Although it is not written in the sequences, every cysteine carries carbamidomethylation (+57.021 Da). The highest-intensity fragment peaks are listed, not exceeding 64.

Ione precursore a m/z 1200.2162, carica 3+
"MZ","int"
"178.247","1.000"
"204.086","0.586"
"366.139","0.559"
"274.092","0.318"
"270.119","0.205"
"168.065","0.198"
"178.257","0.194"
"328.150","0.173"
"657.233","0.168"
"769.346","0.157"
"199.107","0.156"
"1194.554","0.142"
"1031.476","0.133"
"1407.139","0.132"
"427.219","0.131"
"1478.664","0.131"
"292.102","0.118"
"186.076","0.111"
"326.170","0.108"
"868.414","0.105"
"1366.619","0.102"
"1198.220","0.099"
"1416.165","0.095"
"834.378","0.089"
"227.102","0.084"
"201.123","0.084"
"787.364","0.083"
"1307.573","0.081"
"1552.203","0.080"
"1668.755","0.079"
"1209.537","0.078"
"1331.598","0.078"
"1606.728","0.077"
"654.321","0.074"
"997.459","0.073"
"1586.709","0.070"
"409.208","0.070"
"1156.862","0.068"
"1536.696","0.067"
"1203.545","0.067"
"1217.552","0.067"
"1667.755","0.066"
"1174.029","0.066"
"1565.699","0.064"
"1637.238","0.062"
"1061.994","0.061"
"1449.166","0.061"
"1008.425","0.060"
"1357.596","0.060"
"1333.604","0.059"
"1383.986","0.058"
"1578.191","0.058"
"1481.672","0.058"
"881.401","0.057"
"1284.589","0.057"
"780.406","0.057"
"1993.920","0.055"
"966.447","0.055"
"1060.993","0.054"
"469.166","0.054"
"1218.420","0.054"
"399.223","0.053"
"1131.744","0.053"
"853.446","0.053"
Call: TPEVTCVVVDVSHEDPEVQFNWYVDGVEVHN - 99%
Modified residues: only the fixed ones; Molecular formula: C159H232N40O54S; Intensity explained: 34%; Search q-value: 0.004; Protein match: Immunoglobulin heavy constant gamma 2 (IGHG2, P01859); Neutral mass: 3597.627 Da; Peptide ends: one end was not made by the enzyme
Peak identities: 270.119 y2, 654.321 y6, 769.346 y7, 868.414 y8, 1031.476 y9, 1217.552 y10, 1331.598 y11, 1478.664 y12, 1606.728 y13, 966.447 y16(2+), 1307.573 y22(2+), 1586.709 y27(2+), 199.107 b2, 328.150 b3, 427.219 b4, 787.364 b7, 1667.755 b15, 834.378 b15(2+), 1060.993 b19(2+), 1284.589 b22(2+), 1578.191 y27-NH3(2+), 409.208 b4-H2O, 1357.596 b23-NH3(2+), 1407.139 b24-NH3(2+), 399.223 a4, 326.170 int(PEV), 469.166 int(SHED), 1668.755 b15 13C

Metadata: Taxonomy: Homo sapiens. Enzymatic digestion was performed using trypsin. Note that the data were acquired on Orbitrap Fusion Lumos with HCD fragmentation.